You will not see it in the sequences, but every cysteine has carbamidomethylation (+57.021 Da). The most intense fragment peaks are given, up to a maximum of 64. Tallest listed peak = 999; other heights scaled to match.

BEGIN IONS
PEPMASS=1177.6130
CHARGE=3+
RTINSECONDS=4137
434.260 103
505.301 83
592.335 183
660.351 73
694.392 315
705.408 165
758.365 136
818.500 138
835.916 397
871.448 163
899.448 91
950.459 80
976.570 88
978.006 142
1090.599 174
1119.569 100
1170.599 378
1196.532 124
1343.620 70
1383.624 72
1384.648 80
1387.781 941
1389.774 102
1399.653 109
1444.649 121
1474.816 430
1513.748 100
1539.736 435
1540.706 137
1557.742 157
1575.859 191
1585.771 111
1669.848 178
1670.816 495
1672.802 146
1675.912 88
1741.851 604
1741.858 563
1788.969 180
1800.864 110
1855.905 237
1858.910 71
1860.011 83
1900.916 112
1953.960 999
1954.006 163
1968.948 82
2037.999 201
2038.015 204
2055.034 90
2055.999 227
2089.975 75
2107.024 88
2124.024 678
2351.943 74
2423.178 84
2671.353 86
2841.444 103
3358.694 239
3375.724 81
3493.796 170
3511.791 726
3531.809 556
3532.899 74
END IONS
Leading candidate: GVPPCNNSQLQ[Deamidated]FTLLANVTSPTVNSAILSATSVK via the M+1 peak - probable, 90%
PTMs: deamidation on Q11
Molecular formula: C153H253N41O52S
Monoisotopic mass: 3528.8134 Da
Intensity explained: 43%
Backbone bonds with an ion: 17 of 33
Neutral mass: 3529.817 Da (M+1 peak)
Peaks accounted for:
434.260 → y4
505.301 → y5
592.335 → y6
705.408 → y7
818.500 → y8
976.570 → y10
1090.599 → y11
1387.781 → y14
694.392 → y14²⁺
1474.816 → y15
1575.859 → y16
1788.969 → y18
1860.011 → y19
1196.532 → b11
1343.620 → b12
1444.649 → b13
1557.742 → b14
1670.816 → b15
1741.858 → b16
1855.905 → b17
2055.999 → b19
1539.736 → b14-H2O
1540.706 → b14-NH3
2037.999 → b19-H2O
2423.178 → b23-NH3

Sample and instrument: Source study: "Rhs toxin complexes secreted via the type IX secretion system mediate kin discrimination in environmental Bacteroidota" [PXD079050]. Biological source: Chryseobacterium nematophagum. Sample conditions: material: culture supernatant (secreted proteins); genotype: wild type; time: overnight culture; extract: TCA precipitation. Digest: trypsin. The mass spectrometer used for acquisition was timsTOF HT.